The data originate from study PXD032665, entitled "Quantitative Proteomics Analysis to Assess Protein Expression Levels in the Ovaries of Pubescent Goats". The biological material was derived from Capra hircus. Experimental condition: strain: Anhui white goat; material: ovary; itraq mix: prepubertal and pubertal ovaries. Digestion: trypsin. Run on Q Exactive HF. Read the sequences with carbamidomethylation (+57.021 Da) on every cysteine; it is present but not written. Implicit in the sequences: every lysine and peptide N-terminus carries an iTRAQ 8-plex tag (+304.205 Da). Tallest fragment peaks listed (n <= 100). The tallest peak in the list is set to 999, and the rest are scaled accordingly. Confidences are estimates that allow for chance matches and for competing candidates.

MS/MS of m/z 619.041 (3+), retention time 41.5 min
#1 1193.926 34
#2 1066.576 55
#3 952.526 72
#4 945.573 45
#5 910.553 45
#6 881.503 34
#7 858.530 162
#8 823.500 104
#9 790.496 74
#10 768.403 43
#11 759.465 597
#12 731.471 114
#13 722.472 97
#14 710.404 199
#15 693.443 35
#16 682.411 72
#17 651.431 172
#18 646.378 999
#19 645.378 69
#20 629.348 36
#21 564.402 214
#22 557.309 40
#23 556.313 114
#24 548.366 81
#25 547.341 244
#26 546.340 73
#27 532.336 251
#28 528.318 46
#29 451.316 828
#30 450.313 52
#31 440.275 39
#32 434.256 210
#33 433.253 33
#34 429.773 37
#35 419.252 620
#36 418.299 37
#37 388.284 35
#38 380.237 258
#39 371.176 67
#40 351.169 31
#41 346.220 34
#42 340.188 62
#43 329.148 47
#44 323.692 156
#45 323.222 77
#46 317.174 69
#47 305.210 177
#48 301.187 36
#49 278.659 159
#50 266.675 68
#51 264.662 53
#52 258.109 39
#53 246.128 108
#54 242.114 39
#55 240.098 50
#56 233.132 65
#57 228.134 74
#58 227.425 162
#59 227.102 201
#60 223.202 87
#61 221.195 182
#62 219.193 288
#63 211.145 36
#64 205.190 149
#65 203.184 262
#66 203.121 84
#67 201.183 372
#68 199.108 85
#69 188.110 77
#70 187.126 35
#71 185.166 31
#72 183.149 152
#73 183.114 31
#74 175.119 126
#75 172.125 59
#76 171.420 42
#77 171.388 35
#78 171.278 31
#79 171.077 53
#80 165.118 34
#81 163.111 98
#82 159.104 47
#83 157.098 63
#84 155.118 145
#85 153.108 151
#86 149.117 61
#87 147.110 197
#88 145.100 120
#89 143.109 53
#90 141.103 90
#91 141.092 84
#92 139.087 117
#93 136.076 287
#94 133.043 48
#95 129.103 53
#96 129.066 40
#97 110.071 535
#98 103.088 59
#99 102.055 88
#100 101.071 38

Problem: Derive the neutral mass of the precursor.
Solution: 1854.101 Da, i.e. (m/z − 1.00728) × 3.

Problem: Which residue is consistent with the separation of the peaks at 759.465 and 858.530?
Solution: A residue mass of 99.068, that of valine (V), matches the observed gap of 99.065.

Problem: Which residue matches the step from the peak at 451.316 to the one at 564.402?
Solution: Gap 113.086: leucine or isoleucine (L/I), residue mass 113.084.

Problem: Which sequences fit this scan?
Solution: NLNLVSSTASIK, probability 99%

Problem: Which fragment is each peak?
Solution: 305.210: whole tag, 419.252: b1, 451.316: y1, 532.336: b2, 564.402: y2, 629.348: b3-17, 646.378: b3, 651.431: y3, 722.472: y4, 731.471: a4, 759.465: b4, 858.530: b5, 910.553: y6, 945.573: b6

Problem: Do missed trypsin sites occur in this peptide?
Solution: Count: 0.

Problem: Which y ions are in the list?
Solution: y1, y2, y3, y4 and y6.

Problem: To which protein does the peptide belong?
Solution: Rho GTPase-activating protein 35 (ARHGAP35, A0A452FY37), residues 764 to 775; it is shared, with other genes numbering 1.